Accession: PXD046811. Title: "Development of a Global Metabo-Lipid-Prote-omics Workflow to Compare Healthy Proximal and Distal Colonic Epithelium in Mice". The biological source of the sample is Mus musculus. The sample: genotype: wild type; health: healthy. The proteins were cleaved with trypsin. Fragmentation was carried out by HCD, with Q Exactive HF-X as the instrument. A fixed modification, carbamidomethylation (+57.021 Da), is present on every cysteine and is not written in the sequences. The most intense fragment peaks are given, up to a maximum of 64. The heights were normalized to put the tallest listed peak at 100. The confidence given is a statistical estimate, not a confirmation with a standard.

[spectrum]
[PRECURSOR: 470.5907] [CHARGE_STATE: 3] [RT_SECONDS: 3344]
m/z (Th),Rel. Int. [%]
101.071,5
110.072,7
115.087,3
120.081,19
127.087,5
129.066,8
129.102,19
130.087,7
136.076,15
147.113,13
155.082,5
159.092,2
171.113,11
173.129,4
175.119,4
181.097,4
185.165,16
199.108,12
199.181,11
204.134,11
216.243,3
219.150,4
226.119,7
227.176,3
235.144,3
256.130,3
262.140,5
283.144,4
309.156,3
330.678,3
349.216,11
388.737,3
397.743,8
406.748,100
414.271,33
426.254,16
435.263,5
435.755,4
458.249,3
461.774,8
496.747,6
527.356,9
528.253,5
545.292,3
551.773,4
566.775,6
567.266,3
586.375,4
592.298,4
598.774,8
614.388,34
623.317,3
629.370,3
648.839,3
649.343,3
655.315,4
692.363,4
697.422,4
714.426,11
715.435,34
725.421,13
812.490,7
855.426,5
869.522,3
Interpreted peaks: immonium H (110.07) | immonium F (120.08) | y1-H2O+ (129.10) | y1-NH3+ (130.09) | immonium Y (136.08) | y1+ (147.11) | a2+ (199.18) | b2+ (227.18) | y4-NH3++ (256.13) | y9++ (528.25) | y10++ (592.30) | b11-H2O++ (623.32) | y11++ (648.84) | y11++ M+1 (649.34)
Peptide: ILKHEGFGAFYK [highly likely, 90%]
Mods: none; Mass error: -0.0 ppm; Explained intensity: 19%; Cleavages seen: 4 of 11; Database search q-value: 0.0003; Protein: Mitochondrial adenyl nucleotide antiporter SLC25A24 (Slc25a24, Q8BMD8); Residues: 332-343; Species: Mus musculus; Precursor neutral mass: 1408.750 Da; Residues the ladder does not order: H4-Y11
Probable co-eluting peptide: AGPTSLPLGK, 2+, precursor 470.78. Ions: b2+ (129.07) | y2+ (204.13) | b3+ (226.12) | y4+ (414.27) | y5+ (527.36) | y6+ (614.39) | y7+ (715.44) | y8+ (812.49)